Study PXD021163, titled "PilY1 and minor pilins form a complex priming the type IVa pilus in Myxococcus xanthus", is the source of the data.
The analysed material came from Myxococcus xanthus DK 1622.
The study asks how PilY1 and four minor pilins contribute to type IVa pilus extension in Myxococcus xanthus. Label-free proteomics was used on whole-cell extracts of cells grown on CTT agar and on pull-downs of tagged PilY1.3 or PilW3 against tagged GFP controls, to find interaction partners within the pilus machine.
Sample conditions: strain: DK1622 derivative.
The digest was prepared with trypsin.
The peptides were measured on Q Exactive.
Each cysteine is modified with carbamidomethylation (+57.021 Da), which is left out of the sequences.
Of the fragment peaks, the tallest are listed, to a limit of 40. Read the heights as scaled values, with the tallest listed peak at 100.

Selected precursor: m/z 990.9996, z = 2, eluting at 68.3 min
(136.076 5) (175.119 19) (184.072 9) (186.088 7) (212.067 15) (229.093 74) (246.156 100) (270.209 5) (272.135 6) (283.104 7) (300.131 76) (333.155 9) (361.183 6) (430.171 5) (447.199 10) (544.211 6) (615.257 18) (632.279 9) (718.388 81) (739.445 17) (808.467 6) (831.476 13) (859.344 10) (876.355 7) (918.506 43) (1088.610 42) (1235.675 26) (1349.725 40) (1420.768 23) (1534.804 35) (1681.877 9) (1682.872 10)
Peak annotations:
| m/z | ion |
|---|---|
| 175.119 | y_1+ |
| 186.088 | internal NA |
| 212.067 | b_2-NH3+ |
| 229.093 | b_2+ |
| 246.156 | y_2+ |
| 272.135 | a_3+ |
| 283.104 | b_3-NH3+ |
| 300.131 | b_3+ |
| 333.155 | internal NAF |
| 361.183 | y_3+ |
| 430.171 | b_4-NH3+ |
| 447.199 | b_4+ |
| 544.211 | b_5-NH3+ |
| 615.257 | b_6-NH3+ |
| 632.279 | b_6+ |
| 718.388 | y_6+ |
| 831.476 | y_7+ |
| 918.506 | y_8+ |
| 1088.610 | y_10+ |
| 1235.675 | y_11+ |
| 1349.725 | y_12+ |
| 1420.768 | y_13+ |
| 1534.804 | y_14+ |
| 1681.877 | y_15+ |
| 1682.872 | y_15+ isotope |
Call: NNAFNANFVASLPLFDAR [50%]; else NNAFNANFVASIPLFDAR [50%]
Observed mass: 1979.985 Da